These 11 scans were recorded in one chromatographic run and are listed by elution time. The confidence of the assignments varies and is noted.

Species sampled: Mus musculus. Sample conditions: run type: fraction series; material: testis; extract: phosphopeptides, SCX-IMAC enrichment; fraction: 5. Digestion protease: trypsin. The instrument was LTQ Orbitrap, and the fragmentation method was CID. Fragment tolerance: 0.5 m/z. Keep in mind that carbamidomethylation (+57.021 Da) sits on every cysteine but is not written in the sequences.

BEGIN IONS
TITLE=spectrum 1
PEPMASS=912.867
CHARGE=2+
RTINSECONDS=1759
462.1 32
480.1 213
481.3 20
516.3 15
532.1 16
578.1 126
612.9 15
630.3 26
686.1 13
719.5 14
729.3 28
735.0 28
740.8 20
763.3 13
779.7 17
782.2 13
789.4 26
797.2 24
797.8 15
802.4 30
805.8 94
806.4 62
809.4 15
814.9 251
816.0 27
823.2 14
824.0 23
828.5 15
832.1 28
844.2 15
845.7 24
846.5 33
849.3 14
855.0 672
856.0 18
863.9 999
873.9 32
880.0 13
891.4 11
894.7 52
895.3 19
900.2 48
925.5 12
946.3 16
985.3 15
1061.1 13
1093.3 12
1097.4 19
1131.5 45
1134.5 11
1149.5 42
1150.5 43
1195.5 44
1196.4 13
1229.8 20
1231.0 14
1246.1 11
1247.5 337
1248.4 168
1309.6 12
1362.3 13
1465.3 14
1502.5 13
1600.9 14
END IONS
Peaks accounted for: 630.3 y5+, 729.3 y6+, 1150.5 y11+, 1247.5 y12+, 578.1 b5+, 900.2 b9+, 1195.5 b12+, 1149.5 y12-H3PO4+, 480.1 b5-H3PO4+, 802.4 b9-H3PO4+, 863.9 prec-H3PO4++, 481.3 b5-H3PO4+ 13C, 1196.4 b12+ 13C, 1248.4 y12+ 13C
Possible sequences: {"HS(ph)ASDPGPAPVVNSS(ph)SR": "outside chance, 25%", "HS(ph)ASDPGPAPVVNS(ph)SSR": "outside chance, 20%", "HSAS(ph)DPGPAPVVNSS(ph)SR": "outside chance, 15%", "HS(ph)ASDPGPAPVVNSSS(ph)R": "outside chance, 15%"}
Measured neutral mass: 1823.719 Da

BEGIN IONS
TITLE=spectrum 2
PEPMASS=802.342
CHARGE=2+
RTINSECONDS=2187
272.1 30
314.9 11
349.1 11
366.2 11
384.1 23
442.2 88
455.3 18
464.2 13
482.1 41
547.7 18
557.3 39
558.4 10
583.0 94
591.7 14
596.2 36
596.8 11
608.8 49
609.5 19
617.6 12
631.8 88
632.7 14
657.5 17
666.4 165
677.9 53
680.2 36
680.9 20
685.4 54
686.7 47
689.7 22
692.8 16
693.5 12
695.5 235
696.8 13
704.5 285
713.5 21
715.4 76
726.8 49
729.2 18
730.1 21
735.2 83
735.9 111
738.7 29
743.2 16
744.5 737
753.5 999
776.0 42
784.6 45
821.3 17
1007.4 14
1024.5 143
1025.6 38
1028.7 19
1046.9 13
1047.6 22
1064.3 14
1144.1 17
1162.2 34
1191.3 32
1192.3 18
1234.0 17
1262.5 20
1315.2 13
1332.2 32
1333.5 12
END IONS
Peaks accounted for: 272.1 y2+, 442.2 y4+, 557.3 y5+, 685.4 y6+, 1024.5 y9+, 596.2 y10++, 1262.5 y11+, 631.8 y11++, 583.0 y11-H3PO4++, 482.1 b5-H3PO4+, 821.3 b8-H3PO4+, 1191.3 a11+, 666.4 b13-H3PO4++ or y12-H3PO4++, 753.5 prec-H3PO4++, 558.4 y5+ 13C, 1025.6 y9+ 13C
Possible sequences: {"SSS(ph)AS(ph)PELKDGLPR": "uncertain, 50%", "S(ph)SSAS(ph)PELKDGLPR": "uncertain, 45%", "SS(ph)SAS(ph)PELKDGLPR": "outside chance, 5%"}
Measured neutral mass: 1602.669 Da

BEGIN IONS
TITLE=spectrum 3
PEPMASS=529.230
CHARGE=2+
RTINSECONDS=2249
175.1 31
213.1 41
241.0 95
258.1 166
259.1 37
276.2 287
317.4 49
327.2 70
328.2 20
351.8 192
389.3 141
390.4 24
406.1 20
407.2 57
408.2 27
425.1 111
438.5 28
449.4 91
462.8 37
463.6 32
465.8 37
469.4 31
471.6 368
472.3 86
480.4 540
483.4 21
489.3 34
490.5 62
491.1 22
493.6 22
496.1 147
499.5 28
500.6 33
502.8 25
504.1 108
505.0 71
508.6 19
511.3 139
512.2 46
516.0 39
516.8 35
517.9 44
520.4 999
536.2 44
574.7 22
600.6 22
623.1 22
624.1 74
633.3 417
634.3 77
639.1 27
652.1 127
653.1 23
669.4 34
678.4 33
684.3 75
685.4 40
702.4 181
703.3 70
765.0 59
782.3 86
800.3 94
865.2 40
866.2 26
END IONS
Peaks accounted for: 175.1 y1+, 276.2 y2+, 389.3 y3+, 633.3 y5+, 800.3 y6+, 449.4 y7++, 258.1 b2+, 425.1 b3+, 782.3 b6+, 702.4 y6-H3PO4+, 351.8 y6-H3PO4++, 241.0 b2-NH3+, 327.2 b3-H3PO4+, 407.2 b3-H2O+, 504.1 b4-H2O+, 684.3 b6-H3PO4+, 480.4 prec-H3PO4++, 520.4 prec-H2O++, 390.4 y3+ 13C, 634.3 y5+ 13C, 685.4 b6-H3PO4+ 13C, 703.3 y6-H3PO4+ 13C
Possible sequences: {"CPS(ph)PFLTR": "secure, 99%"}
Mods: phosphorylation on S3 | Formula: C43H69N12O15PS | Measured neutral mass: 1056.445 Da

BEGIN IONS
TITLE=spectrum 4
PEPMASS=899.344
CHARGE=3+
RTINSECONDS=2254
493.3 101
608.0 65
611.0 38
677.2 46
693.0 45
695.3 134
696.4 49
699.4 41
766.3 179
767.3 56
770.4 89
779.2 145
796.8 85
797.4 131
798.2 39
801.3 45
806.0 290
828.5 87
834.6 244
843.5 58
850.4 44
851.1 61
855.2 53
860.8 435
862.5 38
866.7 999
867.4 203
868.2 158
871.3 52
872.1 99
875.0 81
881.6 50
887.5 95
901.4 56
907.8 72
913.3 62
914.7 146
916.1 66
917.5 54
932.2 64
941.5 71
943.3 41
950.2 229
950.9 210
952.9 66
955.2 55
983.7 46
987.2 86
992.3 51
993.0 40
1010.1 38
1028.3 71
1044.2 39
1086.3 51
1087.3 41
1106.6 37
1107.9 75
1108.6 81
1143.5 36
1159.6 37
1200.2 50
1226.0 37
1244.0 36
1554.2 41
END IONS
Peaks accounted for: 493.3 y5+, 695.3 y7+, 766.3 y8+, 913.3 y9+, 806.0 y16++, 871.3 y17++, 914.7 y18++, 950.2 y19++, 1107.9 y22++, 797.4 b7+, 834.6 b16++, 677.2 y7-H2O+, 693.0 y14-H3PO4++, 796.8 y16-H2O++, 901.4 y19-H3PO4++, 699.4 b7-H3PO4+, 779.2 b7-H2O+, 770.4 b8-H3PO4+, 850.4 b8-H2O+, 843.5 b17-H3PO4++, 866.7 prec-H3PO4+++, 696.4 y7+ 13C, 767.3 y8+ 13C
Possible sequences: {"SVS(ph)KESVASMGADS(ph)GDDFASDGSSSR": "favoured, 75%", "S(ph)VSKESVASMGADS(ph)GDDFASDGSSSR": "outside chance, 15%"}
Measured neutral mass: 2695.010 Da

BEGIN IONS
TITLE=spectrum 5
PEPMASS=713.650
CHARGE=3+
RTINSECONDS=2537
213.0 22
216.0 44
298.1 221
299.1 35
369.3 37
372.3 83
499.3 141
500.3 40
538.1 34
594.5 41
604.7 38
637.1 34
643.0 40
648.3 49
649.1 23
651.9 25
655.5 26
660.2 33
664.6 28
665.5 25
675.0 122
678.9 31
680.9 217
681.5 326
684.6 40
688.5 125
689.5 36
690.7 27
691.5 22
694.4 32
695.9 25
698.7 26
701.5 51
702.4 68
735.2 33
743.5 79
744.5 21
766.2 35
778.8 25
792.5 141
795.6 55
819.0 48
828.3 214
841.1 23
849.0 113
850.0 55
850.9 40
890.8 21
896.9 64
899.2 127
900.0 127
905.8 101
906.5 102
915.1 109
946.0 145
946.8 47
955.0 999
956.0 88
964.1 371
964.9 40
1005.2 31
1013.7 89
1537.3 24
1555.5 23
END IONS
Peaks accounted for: 372.3 y3+, 905.8 y8+, 651.9 y11++, 792.5 y13++, 849.0 y14++, 899.2 y15++, 964.1 y16++, 1013.7 y17++, 743.5 y13-H3PO4++, 915.1 y16-H3PO4++, 955.0 y16-H2O++, 778.8 b14-H3PO4++, 819.0 b14-H2O++
Possible sequences: {"IVETINS(ph)DS(ph)DSEFGIPKK": "favoured, 75%", "IVETINS(ph)DSDS(ph)EFGIPKK": "outside chance, 20%"}
Measured neutral mass: 2137.928 Da

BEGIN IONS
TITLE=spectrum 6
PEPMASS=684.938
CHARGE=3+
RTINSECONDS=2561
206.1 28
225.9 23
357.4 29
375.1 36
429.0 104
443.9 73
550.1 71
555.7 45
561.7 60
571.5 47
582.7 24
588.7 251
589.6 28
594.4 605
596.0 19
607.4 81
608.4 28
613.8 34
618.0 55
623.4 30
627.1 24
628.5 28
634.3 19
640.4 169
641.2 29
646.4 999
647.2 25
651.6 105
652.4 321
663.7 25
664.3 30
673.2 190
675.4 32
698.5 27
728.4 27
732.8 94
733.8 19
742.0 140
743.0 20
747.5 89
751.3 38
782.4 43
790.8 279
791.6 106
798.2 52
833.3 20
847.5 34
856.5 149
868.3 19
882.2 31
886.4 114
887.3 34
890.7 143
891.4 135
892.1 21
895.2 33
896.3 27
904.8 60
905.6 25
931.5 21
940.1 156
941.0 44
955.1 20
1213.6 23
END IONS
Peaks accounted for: 206.1 y3++, 728.4 y6+, 886.4 y8+, 1213.6 y11+, 607.4 y11++, 747.5 y13++, 790.8 y14++, 856.5 y15++, 742.0 y14-H3PO4++, 594.4 y16-H3PO4+++, 375.1 b4-H3PO4+, 890.7 b17-H3PO4++ or y16-H3PO4++, 940.1 y16++ or b17++, 652.4 prec-H3PO4+++, 887.3 y8+ 13C
Possible sequences: {"SSS(ph)MSS(ph)IDLVSASDDVHR": "outside chance, 35%", "SSSMS(ph)S(ph)IDLVSASDDVHR": "outside chance, 35%", "S(ph)SSMSS(ph)IDLVSASDDVHR": "outside chance, 15%", "SS(ph)SMSS(ph)IDLVSASDDVHR": "outside chance, 10%"}
Measured neutral mass: 2051.792 Da

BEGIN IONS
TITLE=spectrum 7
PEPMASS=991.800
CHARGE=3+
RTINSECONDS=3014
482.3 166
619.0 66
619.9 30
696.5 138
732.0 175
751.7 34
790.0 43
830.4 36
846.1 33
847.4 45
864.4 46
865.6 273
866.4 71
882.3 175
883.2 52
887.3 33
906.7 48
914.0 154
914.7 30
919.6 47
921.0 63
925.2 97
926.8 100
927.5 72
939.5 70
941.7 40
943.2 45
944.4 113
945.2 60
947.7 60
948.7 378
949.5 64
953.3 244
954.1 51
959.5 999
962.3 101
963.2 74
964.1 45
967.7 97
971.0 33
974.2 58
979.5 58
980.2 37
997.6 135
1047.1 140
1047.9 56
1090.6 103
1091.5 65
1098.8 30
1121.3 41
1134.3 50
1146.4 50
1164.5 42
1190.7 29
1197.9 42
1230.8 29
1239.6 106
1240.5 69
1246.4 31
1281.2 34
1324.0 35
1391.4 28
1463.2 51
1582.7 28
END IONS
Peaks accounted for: 482.3 y4+, 906.7 y8+, 732.0 y14++, 865.6 y17++, 997.6 y19++, 1047.1 y20++, 1090.6 y21++, 1134.3 y22++, 1239.6 y24++, 925.2 y26+++, 1582.7 b15+, 1190.7 y24-H3PO4++, 864.4 b8-NH3+, 962.3 b9-H2O+, 979.5 b10-H3PO4+, 1146.4 b11-H3PO4+, 1197.9 b24-H3PO4++, 696.5 y13++ or b7-H3PO4+, 882.3 b9-H3PO4+ or y25+++, 948.7 y19-H3PO4++ or y18++, 959.5 prec-H3PO4+++, 963.2 b9-H2O+ 13C
Possible sequences: {"TVQS(ph)PNSSVPS(ph)PGLAGPVTMTSVHPPIR": "favoured, 80%", "T(ph)VQSPNSSVPS(ph)PGLAGPVTMTSVHPPIR": "outside chance, 10%"}
Measured neutral mass: 2972.378 Da

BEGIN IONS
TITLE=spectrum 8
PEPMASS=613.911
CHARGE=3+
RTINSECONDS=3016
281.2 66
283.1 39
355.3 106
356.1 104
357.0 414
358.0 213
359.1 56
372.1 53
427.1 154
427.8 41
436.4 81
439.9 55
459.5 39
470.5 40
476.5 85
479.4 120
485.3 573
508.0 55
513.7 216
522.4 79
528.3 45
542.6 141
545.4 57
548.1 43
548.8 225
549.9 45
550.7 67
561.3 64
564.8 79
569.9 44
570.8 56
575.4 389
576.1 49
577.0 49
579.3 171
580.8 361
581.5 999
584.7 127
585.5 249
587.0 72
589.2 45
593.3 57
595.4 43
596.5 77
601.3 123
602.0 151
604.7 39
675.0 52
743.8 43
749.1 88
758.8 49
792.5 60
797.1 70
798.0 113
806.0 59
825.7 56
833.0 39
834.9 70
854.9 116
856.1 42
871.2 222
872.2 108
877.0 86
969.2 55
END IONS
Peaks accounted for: 969.2 y7+, 798.0 y12++, 854.9 y13++, 528.3 b9++, 602.0 b10++, 806.0 y13-H3PO4++, 436.4 b7++ or y7-H3PO4++, 871.2 b7+ or y7-H3PO4+, 581.5 prec-H3PO4+++
Possible sequences: {"MNFVHIEPSFES(ph)S(ph)R": "favoured, 65%", "MNFVHIEPS(ph)FES(ph)SR": "outside chance, 15%", "MNFVHIEPS(ph)FESS(ph)R": "outside chance, 15%"}
Measured neutral mass: 1838.711 Da

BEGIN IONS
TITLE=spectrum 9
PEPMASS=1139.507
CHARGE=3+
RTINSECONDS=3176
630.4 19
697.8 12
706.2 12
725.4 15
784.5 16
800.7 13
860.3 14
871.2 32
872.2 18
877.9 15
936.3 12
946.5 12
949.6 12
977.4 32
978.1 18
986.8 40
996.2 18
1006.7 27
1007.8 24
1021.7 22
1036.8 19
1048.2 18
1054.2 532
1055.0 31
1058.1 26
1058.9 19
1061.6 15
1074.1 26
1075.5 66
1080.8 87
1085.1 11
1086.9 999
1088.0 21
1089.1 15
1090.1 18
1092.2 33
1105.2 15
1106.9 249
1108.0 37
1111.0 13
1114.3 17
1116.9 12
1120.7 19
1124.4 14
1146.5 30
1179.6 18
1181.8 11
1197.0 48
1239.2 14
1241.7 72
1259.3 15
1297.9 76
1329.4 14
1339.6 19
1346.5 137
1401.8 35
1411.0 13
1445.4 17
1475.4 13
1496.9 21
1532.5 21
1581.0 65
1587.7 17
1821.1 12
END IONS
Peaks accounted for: 1075.5 y10+, 1146.5 y11+, 1346.5 y24++, 1496.9 y27++, 1532.5 b15+, 977.4 y18-H3PO4++, 1197.0 y21-H2O++, 1080.8 y30-H2O+++, 1054.2 y30-H3PO4+++ or y29+++, 1086.9 b21-H3PO4++ or y30+++, 1106.9 prec-H3PO4+++
Possible sequences: {"SAPPAGDEPLAETES(ph)ES(ph)EAELAGFSPVVDVKK": "uncertain, 45%", "SAPPAGDEPLAET(ph)ES(ph)ESEAELAGFSPVVDVKK": "outside chance, 15%", "SAPPAGDEPLAETESES(ph)EAELAGFS(ph)PVVDVKK": "outside chance, 10%", "SAPPAGDEPLAET(ph)ESES(ph)EAELAGFSPVVDVKK": "outside chance, 10%"}
Measured neutral mass: 3415.499 Da

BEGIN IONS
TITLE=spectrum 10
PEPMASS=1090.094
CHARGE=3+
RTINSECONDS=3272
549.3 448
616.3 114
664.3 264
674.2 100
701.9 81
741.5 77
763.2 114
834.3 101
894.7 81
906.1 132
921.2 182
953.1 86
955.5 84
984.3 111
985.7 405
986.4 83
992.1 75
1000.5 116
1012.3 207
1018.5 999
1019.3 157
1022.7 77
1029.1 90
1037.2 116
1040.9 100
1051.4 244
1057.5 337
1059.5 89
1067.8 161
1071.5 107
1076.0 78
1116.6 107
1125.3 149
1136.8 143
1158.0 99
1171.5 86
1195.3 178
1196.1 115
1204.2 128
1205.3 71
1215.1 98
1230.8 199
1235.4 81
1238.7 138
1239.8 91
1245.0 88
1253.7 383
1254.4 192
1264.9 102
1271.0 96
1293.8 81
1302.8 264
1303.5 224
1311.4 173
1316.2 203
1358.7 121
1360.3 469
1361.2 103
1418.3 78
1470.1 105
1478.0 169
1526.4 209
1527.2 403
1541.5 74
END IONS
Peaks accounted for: 549.3 y4+, 664.3 y5+, 763.2 y6+, 834.3 y7+, 616.3 y10++, 1136.8 y19++, 1316.2 y22++, 955.5 b16++, 1253.7 b21++, 986.4 b9-H3PO4+, 1254.4 b22-H3PO4++, 1360.3 b24-H3PO4++ or b23++, 1057.5 prec-H3PO4+++
Possible sequences: {"S(ph)AVHYDEDSGS(ph)EEETLQYFSAVDPNYR": "outside chance, 25%", "S(ph)AVHYDEDSGSEEET(ph)LQYFSAVDPNYR": "outside chance, 15%", "SAVHYDEDS(ph)GS(ph)EEETLQYFSAVDPNYR": "outside chance, 10%", "S(ph)AVHYDEDS(ph)GSEEETLQYFSAVDPNYR": "outside chance, 10%"}
Measured neutral mass: 3267.260 Da

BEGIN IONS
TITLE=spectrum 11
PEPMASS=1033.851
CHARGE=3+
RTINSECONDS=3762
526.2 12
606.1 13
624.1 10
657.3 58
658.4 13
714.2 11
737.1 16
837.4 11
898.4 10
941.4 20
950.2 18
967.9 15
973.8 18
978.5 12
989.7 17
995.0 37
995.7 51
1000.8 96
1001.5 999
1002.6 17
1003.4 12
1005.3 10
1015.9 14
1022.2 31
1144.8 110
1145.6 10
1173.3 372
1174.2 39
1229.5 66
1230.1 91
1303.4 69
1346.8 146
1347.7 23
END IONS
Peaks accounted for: 1144.8 y23++, 1173.3 y24++, 1230.1 y25++, 1303.4 y26++, 1346.8 y27++, 941.4 y28+++, 657.3 b6-H3PO4+, 1001.5 prec-H3PO4+++, 658.4 b6-H3PO4+ 13C
Possible sequences: {"T(ph)PESFLGPNAALVDLDSLVSRPGPTPPGSK": "favoured, 80%", "TPES(ph)FLGPNAALVDLDSLVSRPGPTPPGSK": "outside chance, 10%"}
Measured neutral mass: 3098.531 Da